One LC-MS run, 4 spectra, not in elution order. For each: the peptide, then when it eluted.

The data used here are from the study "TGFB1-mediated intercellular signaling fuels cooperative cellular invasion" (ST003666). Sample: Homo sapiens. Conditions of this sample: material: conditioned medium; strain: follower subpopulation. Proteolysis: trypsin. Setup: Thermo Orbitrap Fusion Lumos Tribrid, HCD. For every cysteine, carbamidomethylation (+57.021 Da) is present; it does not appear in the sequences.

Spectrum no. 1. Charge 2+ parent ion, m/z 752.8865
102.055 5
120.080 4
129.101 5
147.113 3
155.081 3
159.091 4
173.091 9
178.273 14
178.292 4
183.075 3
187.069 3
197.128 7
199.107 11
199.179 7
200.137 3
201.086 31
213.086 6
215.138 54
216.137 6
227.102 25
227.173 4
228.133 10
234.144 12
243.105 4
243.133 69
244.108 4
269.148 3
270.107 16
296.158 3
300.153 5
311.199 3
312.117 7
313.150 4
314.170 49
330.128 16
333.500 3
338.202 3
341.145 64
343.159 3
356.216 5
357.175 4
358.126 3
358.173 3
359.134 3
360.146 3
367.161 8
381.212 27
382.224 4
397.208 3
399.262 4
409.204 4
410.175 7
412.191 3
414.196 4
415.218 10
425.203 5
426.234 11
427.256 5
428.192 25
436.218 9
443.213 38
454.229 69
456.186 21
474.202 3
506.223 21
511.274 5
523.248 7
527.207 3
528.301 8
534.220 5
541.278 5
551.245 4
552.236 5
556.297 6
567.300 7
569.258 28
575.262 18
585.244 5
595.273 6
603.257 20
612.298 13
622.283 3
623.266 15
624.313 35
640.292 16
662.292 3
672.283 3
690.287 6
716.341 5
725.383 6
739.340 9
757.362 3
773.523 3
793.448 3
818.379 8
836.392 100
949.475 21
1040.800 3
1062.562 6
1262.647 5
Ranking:
1. LEAEIIPDGWFSK (confidence 99%)
Annotation:
ion	m/z
E immonium	102.055
F immonium	120.080
y1-H2O	129.101
y1	147.113
W immonium	159.091
a2	215.138
y2	234.144
b2	243.133
int PDG	270.107
b3-H2O	296.158
int EAE-H2O	312.117
b3	314.170
int EAE	330.128
int EII	356.216
int DGW	359.134
y3	381.212
a4	415.218
b4-H2O	425.203
int AEII	427.256
b4	443.213
int PDGW	456.186
a5	528.301
b5	556.297
int PDGWF	603.257
y5	624.313
int PDGWFS	690.287
y6	739.340
y7-H2O	818.379
y7	836.392
y8	949.475
y9	1062.562
y11	1262.647
Eluted at 50.1 min

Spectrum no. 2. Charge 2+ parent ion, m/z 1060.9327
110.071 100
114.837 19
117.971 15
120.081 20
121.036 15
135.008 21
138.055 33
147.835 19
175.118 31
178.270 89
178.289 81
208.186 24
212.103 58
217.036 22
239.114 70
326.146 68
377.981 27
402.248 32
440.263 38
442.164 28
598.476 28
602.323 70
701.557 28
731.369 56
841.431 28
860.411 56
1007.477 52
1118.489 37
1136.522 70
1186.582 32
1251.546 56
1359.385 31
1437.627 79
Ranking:
1. DDPNNQGEDEFEEAEQVR (confidence 99%)
Annotation:
ion	m/z
F immonium	120.081
y1	175.118
int PN	212.103
int PNN	326.146
y3	402.248
b4	442.164
y5	602.323
y6	731.369
y7	860.411
y8	1007.477
y9-H2O	1118.489
y9	1136.522
y10	1251.546
y12	1437.627
Eluted at 23.6 min

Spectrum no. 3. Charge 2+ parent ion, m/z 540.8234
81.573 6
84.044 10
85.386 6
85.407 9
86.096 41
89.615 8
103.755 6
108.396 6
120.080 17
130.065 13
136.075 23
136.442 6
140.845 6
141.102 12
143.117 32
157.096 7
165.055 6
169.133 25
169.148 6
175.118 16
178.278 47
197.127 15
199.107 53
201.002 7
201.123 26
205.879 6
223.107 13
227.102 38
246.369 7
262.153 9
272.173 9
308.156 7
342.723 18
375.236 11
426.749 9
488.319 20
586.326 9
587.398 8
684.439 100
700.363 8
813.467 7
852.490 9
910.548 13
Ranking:
1. AVPEPVLLSR (confidence 99%)
Annotation:
ion	m/z
E-H2O immonium	84.044
L/I immonium	86.096
a2	143.117
y1	175.118
y2	262.153
y6(2+)	342.723
y3	375.236
y4	488.319
y5	587.398
y6	684.439
y8	910.548
Eluted at 28.0 min

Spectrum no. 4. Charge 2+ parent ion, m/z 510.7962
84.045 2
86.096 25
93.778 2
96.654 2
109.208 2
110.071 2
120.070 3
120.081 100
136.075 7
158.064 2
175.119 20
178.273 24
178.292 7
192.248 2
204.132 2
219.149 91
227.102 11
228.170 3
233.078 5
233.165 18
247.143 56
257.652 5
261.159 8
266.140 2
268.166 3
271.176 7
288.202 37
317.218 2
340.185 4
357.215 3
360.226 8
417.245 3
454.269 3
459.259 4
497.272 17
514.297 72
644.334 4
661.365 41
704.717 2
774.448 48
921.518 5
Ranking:
1. VFLFPELR (confidence 99%)
Annotation:
ion	m/z
E-H2O immonium	84.045
L/I immonium	86.096
F immonium	120.081
y1	175.119
a2	219.149
int PE	227.102
int FL-CO	233.165
b2	247.143
y4(2+)	257.652
int FL	261.159
y2-NH3	271.176
y2	288.202
int PEL	340.185
b3	360.226
y3	417.245
y4-NH3	497.272
y4	514.297
y5-NH3	644.334
y5	661.365
y6	774.448
y7	921.518
Eluted at 47.5 min